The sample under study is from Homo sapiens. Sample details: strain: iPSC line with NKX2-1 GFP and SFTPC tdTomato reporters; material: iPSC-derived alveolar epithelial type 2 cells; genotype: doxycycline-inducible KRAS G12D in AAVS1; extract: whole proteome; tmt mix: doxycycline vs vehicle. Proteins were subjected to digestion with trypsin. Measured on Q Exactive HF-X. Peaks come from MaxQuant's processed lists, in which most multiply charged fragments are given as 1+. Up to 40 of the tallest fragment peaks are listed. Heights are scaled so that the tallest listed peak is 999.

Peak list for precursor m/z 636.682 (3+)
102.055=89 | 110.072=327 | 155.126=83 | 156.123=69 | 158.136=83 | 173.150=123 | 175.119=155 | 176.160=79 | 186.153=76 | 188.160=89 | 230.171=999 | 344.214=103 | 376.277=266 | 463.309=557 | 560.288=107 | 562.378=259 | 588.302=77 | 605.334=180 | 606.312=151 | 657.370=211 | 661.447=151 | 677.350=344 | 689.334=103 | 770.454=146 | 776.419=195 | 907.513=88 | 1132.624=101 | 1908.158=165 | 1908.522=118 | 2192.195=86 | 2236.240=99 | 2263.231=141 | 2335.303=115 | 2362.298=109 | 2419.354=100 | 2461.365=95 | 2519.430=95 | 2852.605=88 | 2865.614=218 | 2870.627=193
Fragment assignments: {"175.119": "y1", "657.370": "y6", "770.454": "y7", "907.513": "y8", "1132.624": "y10", "606.312": "b4", "677.350": "b5", "776.419": "b6", "588.302": "b4-H2O", "110.072": "Imm-H", "230.171": "intact tag"}
Best match: (tmt)-SGMTAVPQHLGPSLQR
Match probability: 90%
Mods: a TMT 6/10/11-plex tag on the N-terminus
Formula: C79[13C]4H139N24[15N]O24S
Calculated monoisotopic mass: 1907.0250 Da
Bonds covered: 7 of 15
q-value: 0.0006
From protein: Plakophilin-4 (PKP4, Q99569)
Location: 341-356
Species: Homo sapiens
Precursor neutral mass: 1907.024 Da